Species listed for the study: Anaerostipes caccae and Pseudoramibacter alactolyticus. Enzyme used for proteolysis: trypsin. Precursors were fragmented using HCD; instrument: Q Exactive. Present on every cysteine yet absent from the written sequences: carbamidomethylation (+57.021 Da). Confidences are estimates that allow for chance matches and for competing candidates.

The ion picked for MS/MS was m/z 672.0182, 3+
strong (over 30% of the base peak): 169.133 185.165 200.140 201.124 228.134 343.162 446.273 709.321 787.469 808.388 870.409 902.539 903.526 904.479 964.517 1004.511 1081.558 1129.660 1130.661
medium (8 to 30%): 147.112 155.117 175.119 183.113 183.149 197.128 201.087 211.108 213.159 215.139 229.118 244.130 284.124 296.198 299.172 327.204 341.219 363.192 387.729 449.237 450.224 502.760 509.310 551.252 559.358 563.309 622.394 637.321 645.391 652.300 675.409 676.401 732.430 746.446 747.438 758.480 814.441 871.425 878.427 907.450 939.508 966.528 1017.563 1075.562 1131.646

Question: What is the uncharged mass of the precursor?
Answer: Neutral mass = 3 × (m/z − 1.00728) = 2013.033 Da.

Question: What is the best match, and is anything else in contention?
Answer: QAVPLLSTEAPVVGTGMESK
Probability: 85%
Could also be: other (prob. 15%)

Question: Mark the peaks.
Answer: y1 = 147.112 | PVV internal = 296.198 | b3 = 299.172 | y3 = 363.192 | y10++ = 502.760 | b5 = 509.310 | y5 = 551.252 | b6 = 622.394 | y6 = 652.300 | y7 = 709.321 | y8 = 808.388 | y9 = 907.450 | b9 = 939.508 | y10 = 1004.511

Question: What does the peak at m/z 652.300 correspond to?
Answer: The annotation at m/z 652.300 is y6, which stands for the last 6 residues (TGMESK), charge 1+.

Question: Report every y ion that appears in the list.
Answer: y1, y3, y5, y6, y7, y8, y9 and y10.

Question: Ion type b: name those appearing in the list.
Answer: b3, b5, b6 and b9.

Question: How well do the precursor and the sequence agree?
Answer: Since the calculated m/z is 672.0224, the error works out to -6.2 ppm.